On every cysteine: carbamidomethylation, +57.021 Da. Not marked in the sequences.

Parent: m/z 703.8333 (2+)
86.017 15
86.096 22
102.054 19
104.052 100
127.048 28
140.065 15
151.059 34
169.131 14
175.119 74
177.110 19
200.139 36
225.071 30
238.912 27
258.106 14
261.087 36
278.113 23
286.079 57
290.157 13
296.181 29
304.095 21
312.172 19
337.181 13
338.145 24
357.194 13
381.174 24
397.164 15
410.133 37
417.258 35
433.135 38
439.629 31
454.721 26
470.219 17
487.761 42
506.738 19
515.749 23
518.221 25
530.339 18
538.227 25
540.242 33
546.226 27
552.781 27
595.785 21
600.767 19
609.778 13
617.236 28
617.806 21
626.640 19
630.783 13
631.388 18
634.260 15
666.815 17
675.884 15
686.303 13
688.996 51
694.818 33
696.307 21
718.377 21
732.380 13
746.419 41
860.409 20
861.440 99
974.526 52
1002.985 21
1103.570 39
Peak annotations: 175.119 y1 +R; 417.258 y3 +NK; 530.339 y4 +L; 631.388 y5 +T; 746.419 y6 +D; 861.440 y7 +D; 974.526 y8 +L; 487.761 y8++; 1103.570 y9 +E; 617.806 y10++ +M; 304.095 b3 +GDM; 433.135 b4 +E; 546.226 b5 +L; 666.815 y11-NH3++; 694.818 precursor-H2O++; 86.096 L/I immonium; 102.054 E immonium; 104.052 M immonium
Top hit: GDMELDDTLNKR
How sure: confident
Not ruled out: none close
PTMs: none | Precursor mass error: +0.9 ppm | Bonds covered: 9 of 11 | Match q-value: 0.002 | Species: Haloferax mediterranei | Measured neutral mass: 1405.652 Da | Peptide ends: one end was not made by the enzyme

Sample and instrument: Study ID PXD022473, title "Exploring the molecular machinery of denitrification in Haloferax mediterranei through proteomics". Species: Haloferax mediterranei ATCC 33500. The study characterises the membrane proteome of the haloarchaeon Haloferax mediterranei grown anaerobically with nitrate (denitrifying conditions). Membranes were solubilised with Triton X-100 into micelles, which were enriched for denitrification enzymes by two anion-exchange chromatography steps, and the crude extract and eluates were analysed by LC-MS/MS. Conditions of this sample: strain: R-4 (ATCC 33500); material: membrane fraction (detergent micelles); genotype: wild type; treatment: anaerobic with 50 mM nitrate (denitrifying); time: 6 days anaerobic incubation; medium: 20% salt water with 0.5% yeast extract; extract: Triton X-100 solubilised membrane proteins; method: reversed-phase peptide LC, positive ESI QTOF, Auto MS/MS. For digestion, trypsin was used. The spectra were recorded with CID fragmentation.